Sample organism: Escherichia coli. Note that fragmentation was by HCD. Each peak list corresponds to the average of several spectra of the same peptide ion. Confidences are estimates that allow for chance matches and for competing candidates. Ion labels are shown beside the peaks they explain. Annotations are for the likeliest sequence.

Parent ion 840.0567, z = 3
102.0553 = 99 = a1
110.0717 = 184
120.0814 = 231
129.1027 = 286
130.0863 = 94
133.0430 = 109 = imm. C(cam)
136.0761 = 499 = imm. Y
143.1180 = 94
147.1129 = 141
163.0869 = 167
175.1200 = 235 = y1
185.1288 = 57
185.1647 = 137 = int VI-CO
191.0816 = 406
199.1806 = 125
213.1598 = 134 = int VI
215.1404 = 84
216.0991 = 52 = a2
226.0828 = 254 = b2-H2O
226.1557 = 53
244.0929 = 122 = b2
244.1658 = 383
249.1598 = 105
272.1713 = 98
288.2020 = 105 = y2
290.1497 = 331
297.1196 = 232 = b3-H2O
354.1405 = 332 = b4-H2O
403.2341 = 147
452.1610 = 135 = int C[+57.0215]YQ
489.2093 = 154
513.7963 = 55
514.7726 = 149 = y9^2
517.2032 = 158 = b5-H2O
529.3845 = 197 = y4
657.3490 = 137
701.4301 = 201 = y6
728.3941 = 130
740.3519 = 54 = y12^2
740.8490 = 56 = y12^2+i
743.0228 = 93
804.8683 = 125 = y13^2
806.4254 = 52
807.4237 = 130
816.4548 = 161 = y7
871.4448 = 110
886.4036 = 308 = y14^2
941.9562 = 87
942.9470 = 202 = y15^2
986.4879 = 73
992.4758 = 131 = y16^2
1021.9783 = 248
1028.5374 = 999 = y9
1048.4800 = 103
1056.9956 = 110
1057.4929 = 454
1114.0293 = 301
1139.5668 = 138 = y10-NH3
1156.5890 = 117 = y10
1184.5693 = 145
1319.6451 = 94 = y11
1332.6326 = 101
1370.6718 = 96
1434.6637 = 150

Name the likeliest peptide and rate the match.
ENAGYVIYEC[+57.0215]YQPDDGDKLIR [0.99]

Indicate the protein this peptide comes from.
Ribosomal RNA large subunit methyltransferase M (rlmM, P0ADR6), residues 37 to 57.

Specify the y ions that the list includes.
y1, y2, y4, y6, y7, y9, y10, y11, y12, y13, y14, y15 and y16.

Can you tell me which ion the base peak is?
That peak, m/z 1028.5374, is y9: the last 9 residues (PDDGDKLIR), charge 1+.